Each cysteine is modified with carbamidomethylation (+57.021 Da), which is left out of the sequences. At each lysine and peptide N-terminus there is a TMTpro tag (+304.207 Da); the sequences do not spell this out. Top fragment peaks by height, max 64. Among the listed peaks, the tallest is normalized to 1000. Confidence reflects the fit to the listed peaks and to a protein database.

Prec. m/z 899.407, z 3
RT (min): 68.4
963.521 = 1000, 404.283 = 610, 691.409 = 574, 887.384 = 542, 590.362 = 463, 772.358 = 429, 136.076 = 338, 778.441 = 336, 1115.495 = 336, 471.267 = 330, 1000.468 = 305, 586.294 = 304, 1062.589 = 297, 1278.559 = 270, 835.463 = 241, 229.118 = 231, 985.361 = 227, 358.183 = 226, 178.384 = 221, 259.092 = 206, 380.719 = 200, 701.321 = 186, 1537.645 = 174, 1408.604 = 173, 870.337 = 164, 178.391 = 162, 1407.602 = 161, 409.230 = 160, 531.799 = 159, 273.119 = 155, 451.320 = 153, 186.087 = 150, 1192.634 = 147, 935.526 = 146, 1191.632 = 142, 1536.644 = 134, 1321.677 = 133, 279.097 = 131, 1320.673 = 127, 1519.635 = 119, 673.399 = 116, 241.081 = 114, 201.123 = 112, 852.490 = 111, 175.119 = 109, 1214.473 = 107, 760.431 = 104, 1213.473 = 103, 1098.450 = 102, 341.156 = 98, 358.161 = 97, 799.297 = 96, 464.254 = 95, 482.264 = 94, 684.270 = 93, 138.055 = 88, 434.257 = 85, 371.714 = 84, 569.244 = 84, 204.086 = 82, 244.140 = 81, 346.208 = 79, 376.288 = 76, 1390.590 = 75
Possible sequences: {"VWTSGQVEEYDLDADDINS(ph)R": "confident, 99%"}
Mods: phosphorylation on S19; Bond coverage: 17 of 19; Source protein: Aquaporin-1 (Aqp1, Q02013); Protein positions: 244-263; Taxon: Mus musculus; Observed mass: 2695.199 Da; Order taken from the database: I17-S19
Identified fragments: 136.076 immonium Y | 175.119 y1 | 186.087 internal-GQ | 201.123 internal-VE-28 | 229.118 internal-VE | 241.081 internal-EE-18 | 244.140 y2-98 | 259.092 internal-EE | 273.119 internal-SGQ | 279.097 internal-YD | 358.161 internal-VEE | 358.183 y3-98 | 376.288 a1 | 404.283 b1 | 471.267 y4-98 | 569.244 y4 | 586.294 y5-98 | 590.362 b2 | 673.399 b3-18 | 684.270 y5 | 691.409 b3 | 701.321 y6-98 | 760.431 b4-18 | 772.358 y7-98 | 778.441 b4 | 799.297 y6 | 835.463 b5 | 870.337 y7 | 887.384 y8-98 | 935.526 a6 | 963.521 b6 | 985.361 y8 | 1000.468 y9-98 | 1062.589 b7 | 1098.450 y9 | 1115.495 y10-98 | 1191.632 b8 | 1192.634 b8 isotope | 1213.473 y10 | 1214.473 y10 isotope | 1278.559 y11-98 | 1320.673 b9 | 1321.677 b9 isotope | 1407.602 y12-98 | 1408.604 y12-98 isotope | 1536.644 y13-98 | 1537.645 y13-98 isotope

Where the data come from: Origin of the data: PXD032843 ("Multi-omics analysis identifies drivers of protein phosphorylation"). Biological source: Mus musculus. Experimental condition: strain: Collaborative Cross strains (mixed in multiplex); material: kidney; treatment: fasted 6 hours; extract: Fe-NTA phosphopeptide enrichment; multiplexed samples: male and female mice of 58 Collaborative Cross strains plus pooled reference. Protease: trypsin. The peptide ions were fragmented by HCD.